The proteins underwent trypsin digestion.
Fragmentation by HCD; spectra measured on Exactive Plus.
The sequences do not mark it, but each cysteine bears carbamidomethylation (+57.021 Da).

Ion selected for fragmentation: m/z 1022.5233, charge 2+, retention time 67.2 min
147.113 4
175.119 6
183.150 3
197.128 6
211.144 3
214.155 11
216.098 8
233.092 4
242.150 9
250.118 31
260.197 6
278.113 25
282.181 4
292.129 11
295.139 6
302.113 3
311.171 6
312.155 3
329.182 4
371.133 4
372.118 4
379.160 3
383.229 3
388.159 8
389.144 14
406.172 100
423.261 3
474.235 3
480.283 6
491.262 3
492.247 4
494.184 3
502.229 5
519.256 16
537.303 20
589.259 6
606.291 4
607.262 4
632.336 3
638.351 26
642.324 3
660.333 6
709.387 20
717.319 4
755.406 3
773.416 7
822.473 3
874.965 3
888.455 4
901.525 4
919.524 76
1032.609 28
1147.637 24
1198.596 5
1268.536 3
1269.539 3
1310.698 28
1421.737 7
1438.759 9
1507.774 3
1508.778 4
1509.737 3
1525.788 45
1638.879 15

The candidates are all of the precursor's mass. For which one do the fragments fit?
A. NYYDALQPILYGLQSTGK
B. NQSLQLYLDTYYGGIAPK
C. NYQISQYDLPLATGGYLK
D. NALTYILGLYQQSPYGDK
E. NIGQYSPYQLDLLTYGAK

Option C, NYQISQYDLPLATGGYLK.

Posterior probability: 99%
Ions assigned: {"147.113": "y1", "183.150": "int LP-CO", "211.144": "int LP", "214.155": "int QI-CO", "216.098": "int SQ", "242.150": "int QI", "250.118": "a2", "260.197": "y2", "278.113": "b2", "282.181": "int PLA", "292.129": "int YQ", "311.171": "int QIS-H2O", "329.182": "int QIS", "379.160": "int SQY", "383.229": "int PLAT", "388.159": "b3-H2O", "389.144": "b3-NH3", "406.172": "b3", "423.261": "y3", "480.283": "y4", "491.262": "a4", "492.247": "int YQIS", "502.229": "b4-NH3", "519.256": "b4", "537.303": "y5", "589.259": "b5-NH3", "606.291": "b5", "638.351": "y6", "709.387": "y7", "717.319": "b6-NH3", "822.473": "y8", "874.965": "y16-H2O++", "919.524": "y9", "1032.609": "y10", "1147.637": "y11", "1310.698": "y12", "1421.737": "y13-NH3", "1438.759": "y13", "1507.774": "y14-H2O", "1508.778": "y14-H2O isotope", "1525.788": "y14", "1638.879": "y15"}